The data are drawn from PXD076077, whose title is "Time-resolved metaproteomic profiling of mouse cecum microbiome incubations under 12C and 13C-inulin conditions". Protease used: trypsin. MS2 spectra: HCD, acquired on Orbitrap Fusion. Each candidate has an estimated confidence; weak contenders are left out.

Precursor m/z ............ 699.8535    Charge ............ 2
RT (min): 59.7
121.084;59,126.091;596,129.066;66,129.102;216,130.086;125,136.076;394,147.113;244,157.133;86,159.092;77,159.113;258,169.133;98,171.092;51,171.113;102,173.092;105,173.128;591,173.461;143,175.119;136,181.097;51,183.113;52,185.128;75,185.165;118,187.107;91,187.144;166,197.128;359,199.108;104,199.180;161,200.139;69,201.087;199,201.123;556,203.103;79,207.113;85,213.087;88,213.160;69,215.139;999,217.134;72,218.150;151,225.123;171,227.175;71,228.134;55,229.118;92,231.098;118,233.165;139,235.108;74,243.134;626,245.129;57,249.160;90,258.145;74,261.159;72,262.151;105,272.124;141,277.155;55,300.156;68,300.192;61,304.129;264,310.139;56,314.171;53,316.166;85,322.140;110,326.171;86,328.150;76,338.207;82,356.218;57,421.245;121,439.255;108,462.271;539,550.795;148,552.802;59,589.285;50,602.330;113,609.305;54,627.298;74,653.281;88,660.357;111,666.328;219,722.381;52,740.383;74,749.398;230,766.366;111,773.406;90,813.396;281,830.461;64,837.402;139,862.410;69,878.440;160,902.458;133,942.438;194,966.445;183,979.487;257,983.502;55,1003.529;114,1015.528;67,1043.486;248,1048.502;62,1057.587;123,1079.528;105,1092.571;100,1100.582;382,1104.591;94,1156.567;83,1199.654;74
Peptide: ELLTEFGM(ox)PFAK (confidence 99%)
Calculated mass: 1397.6901 Da | Error: +1.7 ppm | Bonds covered: 9 of 11 | Measured neutral mass: 1397.692 Da
Interpreted peaks:
147.11 → y1 +K
218.15 → y2 +A
462.27 → y4 +PF
609.31 → y5 +M(ox)
666.33 → y6 +G
813.40 → y7 +F
942.44 → y8 +E
1043.49 → y9 +T
1156.57 → y10 +L
243.13 → b2 +EL
356.22 → b3 +L
129.10 → y1-18
130.09 → y1-17
200.14 → y2-18
201.12 → y2-17
602.33 → y6-64
749.40 → y7-64
878.44 → y8-64
979.49 → y9-64
1092.57 → y10-64
225.12 → b2-18
338.21 → b3-18
439.26 → b4-18
215.14 → a2
316.17 → internal PFA
Probably mixed in: SIVPTELGEIVDK/2 at m/z 700.39, with b3 300.19, y6 660.36, y9 1003.53, y10 1100.58, y11 1199.65